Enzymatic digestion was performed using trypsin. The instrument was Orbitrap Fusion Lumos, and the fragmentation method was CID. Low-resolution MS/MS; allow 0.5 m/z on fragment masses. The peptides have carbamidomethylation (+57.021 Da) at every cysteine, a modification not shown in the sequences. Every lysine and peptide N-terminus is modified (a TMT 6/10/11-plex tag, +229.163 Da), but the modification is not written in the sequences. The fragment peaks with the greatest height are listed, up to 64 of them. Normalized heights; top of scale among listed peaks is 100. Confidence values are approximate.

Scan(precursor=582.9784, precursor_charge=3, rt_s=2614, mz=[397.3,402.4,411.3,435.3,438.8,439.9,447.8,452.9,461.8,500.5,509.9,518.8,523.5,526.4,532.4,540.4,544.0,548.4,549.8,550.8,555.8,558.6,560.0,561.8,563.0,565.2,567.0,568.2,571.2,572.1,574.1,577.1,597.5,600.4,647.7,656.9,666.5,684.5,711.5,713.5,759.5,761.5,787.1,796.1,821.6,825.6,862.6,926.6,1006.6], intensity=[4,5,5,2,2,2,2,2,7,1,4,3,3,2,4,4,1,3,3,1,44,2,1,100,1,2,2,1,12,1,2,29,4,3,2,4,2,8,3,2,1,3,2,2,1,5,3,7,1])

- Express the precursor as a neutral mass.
  The expression (m/z − 1.00728) × 3 evaluates to 1745.913 Da.

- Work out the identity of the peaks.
  y4 = 548.4; y5 +Y = 711.5; y6 +N = 825.6; y7 +T = 926.6; y8^2+ +H = 532.4; b3 +PAQ = 526.4; b4 +A = 597.5; b5 +S = 684.5; b6 +H = 821.6; b6^2+ = 411.3; b7^2+ +T = 461.8; b8^2+ +N = 518.8; b9^2+ +Y = 600.4; b10^2+ +L = 656.9; b8-H2O^2+ = 509.9; precursor-H2O^3+ = 577.1

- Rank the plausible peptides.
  {"PAQASHTNYLLM(+15.99)R": "high, 99%"}

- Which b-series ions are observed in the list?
  b3, b4, b5, b6, b7, b8, b9 and b10.

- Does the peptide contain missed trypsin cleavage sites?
  Count: 0.